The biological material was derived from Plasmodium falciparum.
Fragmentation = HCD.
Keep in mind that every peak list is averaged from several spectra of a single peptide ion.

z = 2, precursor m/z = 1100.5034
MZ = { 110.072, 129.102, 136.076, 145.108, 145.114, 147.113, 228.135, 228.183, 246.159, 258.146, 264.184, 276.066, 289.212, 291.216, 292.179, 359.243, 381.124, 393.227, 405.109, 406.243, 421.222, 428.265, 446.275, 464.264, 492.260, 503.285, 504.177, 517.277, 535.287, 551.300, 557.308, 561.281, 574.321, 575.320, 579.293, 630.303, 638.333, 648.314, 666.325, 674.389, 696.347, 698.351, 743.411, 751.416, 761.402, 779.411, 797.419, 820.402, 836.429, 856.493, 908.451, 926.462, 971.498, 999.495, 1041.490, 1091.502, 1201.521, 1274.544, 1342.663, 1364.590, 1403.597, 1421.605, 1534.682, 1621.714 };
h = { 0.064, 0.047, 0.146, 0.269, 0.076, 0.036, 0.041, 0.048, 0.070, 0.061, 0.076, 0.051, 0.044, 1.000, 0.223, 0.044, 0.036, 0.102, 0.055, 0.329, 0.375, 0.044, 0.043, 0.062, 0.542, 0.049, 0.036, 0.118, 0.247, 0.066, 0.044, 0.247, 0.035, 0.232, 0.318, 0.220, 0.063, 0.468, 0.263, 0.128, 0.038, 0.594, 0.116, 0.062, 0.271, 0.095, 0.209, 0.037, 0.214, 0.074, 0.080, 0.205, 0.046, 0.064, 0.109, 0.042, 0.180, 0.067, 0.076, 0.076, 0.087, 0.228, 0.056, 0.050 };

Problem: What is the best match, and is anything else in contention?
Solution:
* (+144.10)-FEASSLGYC(+57.02)DEVYEDK(+144.10) (prob. 99%)

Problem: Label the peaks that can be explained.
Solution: 291.216 y_1, 406.243 y_2, 535.287 y_3, 698.351 y_4, 797.419 y_5, 926.462 y_6, 1041.490 y_7, 1201.521 y_8, 1364.590 y_9, 1421.605 y_10, 1534.682 y_11, 1621.714 y_12, 292.179 b_1, 421.222 b_2, 492.260 b_3, 579.293 b_4, 666.325 b_5, 779.411 b_6, 836.429 b_7, 999.495 b_8, 1274.544 b_10, 1403.597 b_11, 517.277 y_3-H2O, 908.451 y_6-H2O, 561.281 b_4-H2O, 648.314 b_5-H2O, 761.402 b_6-H2O, 264.184 a_1, 393.227 a_2, 464.264 a_3, 551.300 a_4, 638.333 a_5, 751.416 a_6, 971.498 a_8, 1091.502 p-H2O 2+, 258.146 int SLG, 276.066 int C(+57.02)D, 381.124 int GYC(+57.02), 405.109 int C(+57.02)DE, 504.177 int C(+57.02)DEV, 136.076 Y immonium, 145.108 whole tag